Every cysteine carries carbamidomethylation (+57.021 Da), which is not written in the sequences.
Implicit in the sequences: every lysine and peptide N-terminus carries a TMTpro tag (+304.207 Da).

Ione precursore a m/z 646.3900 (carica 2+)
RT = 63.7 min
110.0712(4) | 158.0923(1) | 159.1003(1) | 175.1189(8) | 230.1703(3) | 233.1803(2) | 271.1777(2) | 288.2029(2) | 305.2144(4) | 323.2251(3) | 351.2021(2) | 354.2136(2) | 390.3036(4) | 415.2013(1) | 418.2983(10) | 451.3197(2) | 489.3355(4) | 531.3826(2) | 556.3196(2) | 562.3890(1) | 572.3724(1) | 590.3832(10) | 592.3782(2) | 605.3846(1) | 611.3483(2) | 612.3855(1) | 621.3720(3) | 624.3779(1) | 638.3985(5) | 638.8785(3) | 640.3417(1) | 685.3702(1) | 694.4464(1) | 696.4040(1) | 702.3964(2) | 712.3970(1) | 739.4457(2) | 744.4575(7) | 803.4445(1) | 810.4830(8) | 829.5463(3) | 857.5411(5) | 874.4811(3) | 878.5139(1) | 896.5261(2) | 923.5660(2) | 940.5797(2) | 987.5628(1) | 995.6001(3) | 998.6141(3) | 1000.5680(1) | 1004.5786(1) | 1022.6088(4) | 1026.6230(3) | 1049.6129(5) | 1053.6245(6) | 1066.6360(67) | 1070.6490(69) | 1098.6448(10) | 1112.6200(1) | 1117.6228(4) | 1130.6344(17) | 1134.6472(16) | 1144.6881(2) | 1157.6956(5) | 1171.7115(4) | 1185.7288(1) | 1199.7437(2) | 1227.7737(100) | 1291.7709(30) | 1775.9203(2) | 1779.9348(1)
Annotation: 158.0923: y1-NH3 | 175.1189: y1 | 271.1777: y2-NH3 | 288.2029: y2 | 305.2144: whole tag | 390.3036: a1 | 418.2983: b1 | 489.3355: b2 | 562.3890: a3 | 572.3724: b3-H2O | 590.3832: b3 | 638.3985: y6-CH4SO | 685.3702: y6-NH3 | 702.3964: y6 | 739.4457: y7-CH4SO | 744.4575: b5 | 803.4445: y7 | 810.4830: y8-CH4SO | 829.5463: a6 | 857.5411: b6 | 874.4811: y8 | 940.5797: b7-CH4SO | 1004.5786: b7 | 1291.7709: prec
Possible sequences:
- LATPGLM[Oxidation]IR | 0.90
Modified residues: oxidation on M7
Elemental formula: C51[13C]7H103N13[15N]2O15S
Monoisotopic mass: 1290.7654 Da
Error: +0.0 ppm
Bond coverage: 7 of 8
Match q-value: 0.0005
Protein's organism: Rattus norvegicus
Residues the ladder does not order: P4-G5

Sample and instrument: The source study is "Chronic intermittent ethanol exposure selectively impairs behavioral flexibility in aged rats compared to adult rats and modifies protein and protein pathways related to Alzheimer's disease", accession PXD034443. Sample from Rattus norvegicus. Experimental condition: material: hippocampus; time: aged (70 weeks old at start); tmt mix: ethanol gavage and water gavage rats; fraction: 5. Proteins were proteolysed with trypsin. Instrument | Q Exactive HF.